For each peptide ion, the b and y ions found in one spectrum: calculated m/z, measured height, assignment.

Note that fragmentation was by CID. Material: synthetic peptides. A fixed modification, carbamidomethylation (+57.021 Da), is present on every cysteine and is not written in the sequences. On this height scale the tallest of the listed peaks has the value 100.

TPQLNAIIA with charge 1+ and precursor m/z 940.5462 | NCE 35
	327.166 1 b3
	387.260 1 y4
	440.250 6 b4
	501.303 1 y5
	554.293 7 b5
	614.387 1 y6
	625.330 29 b6
	738.414 80 b7
	742.446 3 y7
	839.499 2 y8
	851.499 100 b8

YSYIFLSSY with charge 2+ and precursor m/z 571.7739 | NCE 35
	182.081 15 y1
	251.103 2 b2
	269.113 5 y2
	356.145 63 y3
	414.166 2 b3
	469.229 15 y4
	527.250 18 b4
	616.298 20 y5
	674.318 17 b5
	729.382 1 y6
	787.403 100 b6
	874.435 3 b7
	892.445 1 y7
	961.467 15 b8
	979.477 22 y8

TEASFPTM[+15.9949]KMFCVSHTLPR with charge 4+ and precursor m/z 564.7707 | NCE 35
	175.119 4 y1
	193.132 1 y3(2+)
	208.459 1 y5(3+)
	231.098 50 b2
	237.470 2 y6(3+)
	270.492 2 y7(3+)
	272.172 8 y2
	302.135 8 b3
	312.185 3 y5(2+)
	355.701 3 y6(2+)
	385.256 4 y3
	389.167 15 b4
	405.235 3 y7(2+)
	416.539 4 y10(3+)
	459.237 15 y11(3+)
	485.250 12 y8(2+)
	486.303 11 y4
	505.237 8 b9(2+)
	508.249 25 y12(3+)
	536.235 20 b5
	558.785 30 y9(2+)
	574.283 34 y14(3+)
	590.926 6 b15(3+)
	623.305 41 y15(3+)
	623.362 41 y5
	624.305 8 y10(2+)
	624.609 8 b16(3+)
	633.288 6 b6
	644.291 17 b11(2+)
	652.316 100 y16(3+)
	662.304 13 b17(3+)
	688.352 6 y11(2+)
	694.655 5 b18(3+)
	710.394 15 y6
	719.009 35 y18(3+)
	734.336 8 b7
	761.870 22 y12(2+)
	773.841 9 b13(2+)
	809.463 2 y7
	812.394 2 y13(2+)
	817.357 10 b14(2+)
	860.920 10 y14(2+)
	881.371 2 b8
	934.454 1 y15(2+)
	936.410 1 b16(2+)
	969.493 2 y8
	992.952 1 b17(2+)
	1009.466 1 b9
	1013.489 1 y17(2+)
	1078.010 1 y18(2+)
	1116.562 1 y9
	1247.602 1 y10
	1375.697 1 y11
	1623.780 1 y13
	1633.706 1 b14